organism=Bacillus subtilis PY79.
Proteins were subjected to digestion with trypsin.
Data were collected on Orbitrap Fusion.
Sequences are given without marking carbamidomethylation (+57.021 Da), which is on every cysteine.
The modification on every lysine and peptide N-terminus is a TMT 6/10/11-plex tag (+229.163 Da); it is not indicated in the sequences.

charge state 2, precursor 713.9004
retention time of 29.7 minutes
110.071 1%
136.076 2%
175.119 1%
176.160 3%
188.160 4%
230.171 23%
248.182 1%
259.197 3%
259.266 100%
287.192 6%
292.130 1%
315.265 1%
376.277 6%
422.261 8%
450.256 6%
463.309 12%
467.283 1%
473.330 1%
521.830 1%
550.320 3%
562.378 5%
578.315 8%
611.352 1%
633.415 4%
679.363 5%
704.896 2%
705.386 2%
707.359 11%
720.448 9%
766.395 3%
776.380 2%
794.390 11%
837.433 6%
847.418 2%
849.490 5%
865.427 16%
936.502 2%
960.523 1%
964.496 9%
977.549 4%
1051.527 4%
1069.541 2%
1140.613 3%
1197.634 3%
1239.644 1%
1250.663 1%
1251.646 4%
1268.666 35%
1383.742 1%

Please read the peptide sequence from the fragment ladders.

Precursor m/z = 713.9004, charge = 2+, neutral mass = 1425.786 Da.

y series (read from the C-terminus; start 19.018, water plus a proton):
y1 376.277: +357.259 = K(+229.16)
y2 463.309: +87.032 = S
y3 562.378: +99.069 = V
y4 633.415: +71.037 = A
y5 720.448: +87.033 = S
y6 849.490: +129.042 = E
y7 977.549: +128.059 = Q
y8 1140.613: +163.064 = Y
Delta mass, final y ion to intact peptide (MH+): 286.18 = G with the terminal +229.16

b series, read from the N-terminus, starting from a proton (1.007):
b1 287.192: +286.185 = G with the terminal +229.16
b2 450.256: +163.064 = Y
b3 578.315: +128.059 = Q
b4 707.359: +129.044 = E
b5 794.390: +87.031 = S
b6 865.427: +71.037 = A
b7 964.496: +99.069 = V
b8 1051.527: +87.031 = S
Remainder from the last b ion to MH+ minus water: 357.26 = K(+229.16)

GYQESAVSK matches; calculated mass 1425.787 Da.

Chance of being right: 0.99
Labelled peaks: imm. Y (136.08), tag ion (230.17), a1 (259.20), b1 (287.19), YQ internal (292.13), y1 (376.28), a2 (422.26), b2 (450.26), y2 (463.31), a3 (550.32), y3 (562.38), b3 (578.32), y4 (633.42), a4 (679.36), precursor-H2O++ (704.90), precursor-NH3++ (705.39), b4 (707.36), y5 (720.45), a5 (766.40), b5-H2O (776.38), b5 (794.39), a6 (837.43), b6-H2O (847.42), y6 (849.49), b6 (865.43), a7 (936.50), y7-NH3 (960.52), b7 (964.50), y7 (977.55), b8 (1051.53), y8 (1140.61)